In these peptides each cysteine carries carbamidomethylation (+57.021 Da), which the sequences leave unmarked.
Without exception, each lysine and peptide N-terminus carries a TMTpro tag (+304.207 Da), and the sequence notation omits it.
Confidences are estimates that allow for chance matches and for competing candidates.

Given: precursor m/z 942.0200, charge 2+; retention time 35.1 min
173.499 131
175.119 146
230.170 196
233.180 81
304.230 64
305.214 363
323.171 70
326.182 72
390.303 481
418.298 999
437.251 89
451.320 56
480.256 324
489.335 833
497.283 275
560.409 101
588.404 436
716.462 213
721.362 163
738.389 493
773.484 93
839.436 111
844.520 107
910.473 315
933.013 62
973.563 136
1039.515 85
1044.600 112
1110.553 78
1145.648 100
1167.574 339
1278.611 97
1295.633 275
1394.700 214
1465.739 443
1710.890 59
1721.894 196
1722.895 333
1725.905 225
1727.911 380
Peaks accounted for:
175.119 y1
497.283 y5
738.389 y8
839.436 y9
910.473 y10
1039.515 y11
1110.553 y12
1167.574 y13
1295.633 y14
1394.700 y15
1465.739 y16
418.298 b1
489.335 b2
588.404 b3
716.462 b4
773.484 b5
844.520 b6
973.563 b7
1044.600 b8
1145.648 b9
326.182 y3-NH3
480.256 y5-NH3
721.362 y8-NH3
1278.611 y14-NH3
390.303 a1
560.409 a3
933.013 p-H2O++
323.171 int(PGPA)
305.214 cleaved tag
Candidates:
* IAVQGAEATPGSPGPAR, 99%
Modifications: only the fixed ones
Elemental formula: C75[13C]7H136N22[15N]2O26
Calculated monoisotopic mass: 1882.0233 Da
Mass error: +1.1 ppm
Protein: non-specific serine/threonine protein kinase (Mast3, A0A8I6A5R8)
Species: Rattus norvegicus
Observed mass: 1882.025 Da

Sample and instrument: In terms of species, the sample is from Rattus norvegicus. Sample conditions: material: whole brain. Proteins were cut into peptides with trypsin. The spectra come from Orbitrap Fusion, and fragmentation was by HCD.